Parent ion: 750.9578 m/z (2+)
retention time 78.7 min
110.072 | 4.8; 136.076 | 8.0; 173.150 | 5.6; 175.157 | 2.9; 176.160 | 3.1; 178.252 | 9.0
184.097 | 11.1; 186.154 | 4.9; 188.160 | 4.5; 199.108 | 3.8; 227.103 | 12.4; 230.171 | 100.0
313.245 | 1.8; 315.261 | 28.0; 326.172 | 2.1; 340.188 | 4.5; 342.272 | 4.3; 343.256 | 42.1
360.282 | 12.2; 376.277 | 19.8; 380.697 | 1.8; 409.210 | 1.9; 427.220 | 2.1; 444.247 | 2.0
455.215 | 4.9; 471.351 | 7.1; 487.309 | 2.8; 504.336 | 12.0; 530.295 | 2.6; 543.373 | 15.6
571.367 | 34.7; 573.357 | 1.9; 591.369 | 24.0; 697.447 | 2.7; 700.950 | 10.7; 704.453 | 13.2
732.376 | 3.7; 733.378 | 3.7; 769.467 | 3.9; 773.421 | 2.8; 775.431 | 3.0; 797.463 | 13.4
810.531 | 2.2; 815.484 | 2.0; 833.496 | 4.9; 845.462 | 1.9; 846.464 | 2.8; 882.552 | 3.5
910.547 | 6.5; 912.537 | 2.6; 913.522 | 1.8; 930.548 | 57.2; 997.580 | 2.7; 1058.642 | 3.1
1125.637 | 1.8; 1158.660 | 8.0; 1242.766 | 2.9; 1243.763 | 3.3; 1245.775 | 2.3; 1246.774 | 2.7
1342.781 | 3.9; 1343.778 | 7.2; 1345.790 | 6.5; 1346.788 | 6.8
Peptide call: [TMT6plex]-LK[Succinyl]PEISQK[TMT6plex] (90%)
Modified residues: a TMT 6/10/11-plex tag on the N-terminus, succinylation on K2 and a TMT 6/10/11-plex tag on K8
Theoretical neutral mass: 1499.8965 Da
Error: +3.0 ppm
Protein: Transcriptional regulator, MarR family (Dhaf_0324, B8G0X2)
Protein positions: 49-56
Organism: Desulfitobacterium hafniense
Measured neutral mass: 1499.901 Da
Fragment ions: 199.108 internal PE-CO, 227.103 internal PE, 230.171 whole tag, 315.261 a1, 326.172 internal K[Succinyl]P, 340.188 internal PEI, 343.256 b1, 376.277 y1, 427.220 internal PEIS, 455.215 internal K[Succinyl]PE, 487.309 y2-NH3, 504.336 y2, 543.373 a2, 571.367 b2, 573.357 y3-H2O, 591.369 y3, 704.453 y4, 769.467 a4, 797.463 b4, 815.484 y5-H2O, 833.496 y5, 882.552 a5, 910.547 b5, 912.537 y6-H2O, 913.522 y6-NH3, 930.548 y6, 997.580 b6, 1125.637 b7, 1158.660 y7

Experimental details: The sample is from Desulfitobacterium hafniense DCB-2. Recorded for this sample: strain: DCB-2; material: cells; extract: OFF-Gel peptide fraction; fraction: 02. Enzymatic digestion was performed using trypsin. Tandem mass spectra were obtained on Orbitrap Fusion Lumos by means of HCD fragmentation.